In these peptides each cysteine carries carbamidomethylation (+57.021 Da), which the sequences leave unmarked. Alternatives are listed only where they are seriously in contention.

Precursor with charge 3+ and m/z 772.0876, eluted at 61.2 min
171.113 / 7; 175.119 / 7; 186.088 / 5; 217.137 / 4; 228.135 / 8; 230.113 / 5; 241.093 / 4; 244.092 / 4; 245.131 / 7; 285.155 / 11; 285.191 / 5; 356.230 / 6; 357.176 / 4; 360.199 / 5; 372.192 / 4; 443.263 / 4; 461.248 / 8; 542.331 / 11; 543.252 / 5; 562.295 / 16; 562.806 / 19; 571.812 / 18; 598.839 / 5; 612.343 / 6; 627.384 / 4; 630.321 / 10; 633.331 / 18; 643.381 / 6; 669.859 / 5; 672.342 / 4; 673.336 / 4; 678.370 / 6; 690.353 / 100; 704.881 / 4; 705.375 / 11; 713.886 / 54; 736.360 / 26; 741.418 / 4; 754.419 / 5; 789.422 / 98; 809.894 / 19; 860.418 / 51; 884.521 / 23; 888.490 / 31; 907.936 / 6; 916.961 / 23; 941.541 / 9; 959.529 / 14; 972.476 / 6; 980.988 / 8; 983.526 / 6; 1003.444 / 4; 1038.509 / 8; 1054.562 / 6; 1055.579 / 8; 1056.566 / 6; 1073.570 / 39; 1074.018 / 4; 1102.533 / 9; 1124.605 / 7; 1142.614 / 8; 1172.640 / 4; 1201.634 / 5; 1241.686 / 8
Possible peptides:
1. KGVASVTQIGNSVNAVVGATTANR - very high, 99%
Modifications: none; Elemental formula: C96H168N32O34; Theoretical neutral mass: 2313.2401 Da; Error: +0.4 ppm; Backbone bonds with an ion: 19 of 23; Observed mass: 2313.241 Da; Order not shown by the fragments: K1-V3, Q8-I9, A22-N23
Peaks accounted for:
171.113 / 7 "internal VA"; 175.119 / 7 "y1"; 186.088 / 5 "internal NA"; 217.137 / 4 "unknown"; 228.135 / 8 "internal GVA"; 230.113 / 5 "internal TQ"; 241.093 / 4 "unknown"; 244.092 / 4 "unknown"; 245.131 / 7 "unknown"; 285.155 / 11 "internal IGN"; 285.191 / 5 "b3"; 356.230 / 6 "b4"; 357.176 / 4 "unknown"; 360.199 / 5 "y3"; 372.192 / 4 "unknown"; 443.263 / 4 "b5"; 461.248 / 8 "y4"; 542.331 / 11 "b6"; 543.252 / 5 "unknown"; 562.295 / 16 "y5"; 562.806 / 19 "b12-H2O^2"; 571.812 / 18 "b12^2"; 598.839 / 5 "unknown"; 612.343 / 6 "b13-H2O^2"; 627.384 / 4 "unknown"; 630.321 / 10 "unknown"; 633.331 / 18 "y6"; 643.381 / 6 "b7"; 669.859 / 5 "b14-NH3^2"; 672.342 / 4 "y7-H2O"; 673.336 / 4 "unknown"; 678.370 / 6 "b14^2"; 690.353 / 100 "y7"; 704.881 / 4 "b15-H2O^2"; 705.375 / 11 "b15-NH3^2"; 713.886 / 54 "b15^2"; 736.360 / 26 "unknown"; 741.418 / 4 "unknown"; 754.419 / 5 "unknown"; 789.422 / 98 "y8"; 809.894 / 19 "unknown"; 860.418 / 51 "unknown"; 884.521 / 23 "b9"; 888.490 / 31 "y9"; 907.936 / 6 "unknown"; 916.961 / 23 "unknown"; 941.541 / 9 "b10"; 959.529 / 14 "y10"; 972.476 / 6 "unknown"; 980.988 / 8 "unknown"; 983.526 / 6 "unknown"; 1003.444 / 4 "unknown"; 1038.509 / 8 "unknown"; 1054.562 / 6 "unknown"; 1055.579 / 8 "b11"; 1056.566 / 6 "y22-NH3^2"; 1073.570 / 39 "y11"; 1074.018 / 4 "unknown"; 1102.533 / 9 "unknown"; 1124.605 / 7 "b12-H2O"; 1142.614 / 8 "b12"; 1172.640 / 4 "y12"; 1201.634 / 5 "unknown"; 1241.686 / 8 "b13"

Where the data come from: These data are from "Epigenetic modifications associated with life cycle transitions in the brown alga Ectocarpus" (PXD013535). Source species: Ectocarpus siliculosus. Recorded for this sample: strain: Ec32; material: histones from isolated nuclei; extract: acid-extracted histones, SDS-PAGE gel band, protease digest. The digest was prepared with trypsin. The mass spectrometer used was Q Exactive HF-X, with HCD as the fragmentation method.